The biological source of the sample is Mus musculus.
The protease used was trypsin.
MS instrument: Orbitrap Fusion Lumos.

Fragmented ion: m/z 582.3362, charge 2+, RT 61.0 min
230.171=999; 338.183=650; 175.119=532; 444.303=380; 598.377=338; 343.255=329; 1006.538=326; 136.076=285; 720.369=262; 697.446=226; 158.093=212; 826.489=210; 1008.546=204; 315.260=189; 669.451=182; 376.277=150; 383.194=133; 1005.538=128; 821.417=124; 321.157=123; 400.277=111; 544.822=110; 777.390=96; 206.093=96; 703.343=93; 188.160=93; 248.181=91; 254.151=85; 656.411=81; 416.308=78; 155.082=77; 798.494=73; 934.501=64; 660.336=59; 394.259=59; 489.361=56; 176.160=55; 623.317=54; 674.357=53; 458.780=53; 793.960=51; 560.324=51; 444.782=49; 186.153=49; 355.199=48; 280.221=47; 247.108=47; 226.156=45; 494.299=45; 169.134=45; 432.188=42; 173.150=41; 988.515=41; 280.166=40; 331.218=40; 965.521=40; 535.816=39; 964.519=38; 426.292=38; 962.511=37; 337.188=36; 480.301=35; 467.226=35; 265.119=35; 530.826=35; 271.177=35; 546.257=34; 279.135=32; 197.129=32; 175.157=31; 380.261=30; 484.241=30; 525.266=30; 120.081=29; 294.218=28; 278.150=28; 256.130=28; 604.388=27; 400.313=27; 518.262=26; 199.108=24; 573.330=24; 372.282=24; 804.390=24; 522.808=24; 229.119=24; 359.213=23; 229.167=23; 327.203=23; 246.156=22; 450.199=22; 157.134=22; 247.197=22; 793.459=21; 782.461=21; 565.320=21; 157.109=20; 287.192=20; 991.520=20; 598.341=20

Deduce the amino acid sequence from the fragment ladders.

Since the precursor at m/z 582.3362 has charge 2+, its neutral mass is 1162.658 Da.

Start at 19.018 (water plus a proton) and follow the y series from the C-terminus:
y1 175.119: +156.101 = R
y2 338.183: +163.064 = Y
y3 467.226: +129.043 = E
y 623.317: +156.091 = a gap consistent with R, or G + V
y 720.369: +97.052 = P
y 821.417: +101.048 = T
Mass difference, last y ion to MH+: 342.25 = L/I with the terminal +229.16

From a start of one proton (1.007), the b ions read from the N-terminal end:
b1 343.255: +342.248 = L/I with the terminal +229.16
b2 444.303: +101.048 = T
b4 598.377: +154.074 = a gap consistent with G + P
b5 697.446: +99.069 = V
b6 826.489: +129.043 = E
Remainder from the last b ion to MH+ minus water: 319.17 = a gap consistent with R + Y

b 598.377 plus y 623.317 differs from the neutral mass plus two protons by 57.02 = G

The matched sequence, [TMT6plex]-LTPGVEYR, has a theoretical mass of 1162.655 Da. The masses do not tell L from I, so that choice is not read from the ladders.

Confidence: high
Annotation:
  175.12 y1
  338.18 y2
  467.23 y3
  623.32 y5
  720.37 y6
  821.42 y7
  343.26 b1
  444.30 b2
  598.38 b4
  697.45 b5
  826.49 b6
  157.11 y1-H2O
  158.09 y1-NH3
  321.16 y2-NH3
  450.20 y3-NH3
  703.34 y6-NH3
  804.39 y7-NH3
  426.29 b2-H2O
  315.26 a1
  416.31 a2
  669.45 a5
  798.49 a6
  573.33 parent-H2O 2+
  155.08 PG internal
  199.11 TP internal
  229.12 VE internal
  254.15 PGV internal
  256.13 TPG internal
  355.20 TPGV internal
  383.19 PGVE internal
  546.26 PGVEY internal
  136.08 imm. Y
  230.17 whole tag